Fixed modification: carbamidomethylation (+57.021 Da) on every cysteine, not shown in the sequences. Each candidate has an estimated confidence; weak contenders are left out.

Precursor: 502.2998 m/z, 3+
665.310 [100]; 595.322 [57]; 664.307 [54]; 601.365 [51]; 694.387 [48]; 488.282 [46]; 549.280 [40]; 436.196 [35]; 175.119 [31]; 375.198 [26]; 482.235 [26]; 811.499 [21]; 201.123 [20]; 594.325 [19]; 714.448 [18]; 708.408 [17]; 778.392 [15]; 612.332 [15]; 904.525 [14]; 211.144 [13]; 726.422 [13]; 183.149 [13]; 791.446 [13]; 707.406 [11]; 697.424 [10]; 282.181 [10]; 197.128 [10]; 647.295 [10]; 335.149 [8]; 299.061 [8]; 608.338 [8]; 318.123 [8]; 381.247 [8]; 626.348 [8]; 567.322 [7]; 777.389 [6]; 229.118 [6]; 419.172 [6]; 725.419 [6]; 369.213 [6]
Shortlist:
1. SSVHAIVPLLLAER | 0.99
Modifications: none | Molecular formula: C68H117N19O19 | Mass error: +0.2 ppm | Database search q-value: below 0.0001 | Protein: NADH dehydrogenase [ubiquinone] 1 alpha subcomplex subunit 13 (g.11480, A0A1B6GM73) | Residues: 66-79 | Neutral mass: 1503.878 Da
What each peak is: y1 at 175.119, PL-CO internal at 183.149, VP internal at 197.128, PL internal at 211.144, y3 at 375.198, AIVP internal at 381.247, b5 at 482.235, y4 at 488.282, a6 at 567.322, b6 at 595.322, y5 at 601.365, b7 at 694.387, y6-NH3 at 697.424, y6 at 714.448, b8 at 791.446, y7 at 811.499, b9 at 904.525

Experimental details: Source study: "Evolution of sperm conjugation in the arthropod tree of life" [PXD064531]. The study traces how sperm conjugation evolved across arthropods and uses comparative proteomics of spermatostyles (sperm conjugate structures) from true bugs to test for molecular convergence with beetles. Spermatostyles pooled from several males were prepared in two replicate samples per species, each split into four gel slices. Proteins were digested with trypsin. Which instrument? Orbitrap Fusion Lumos.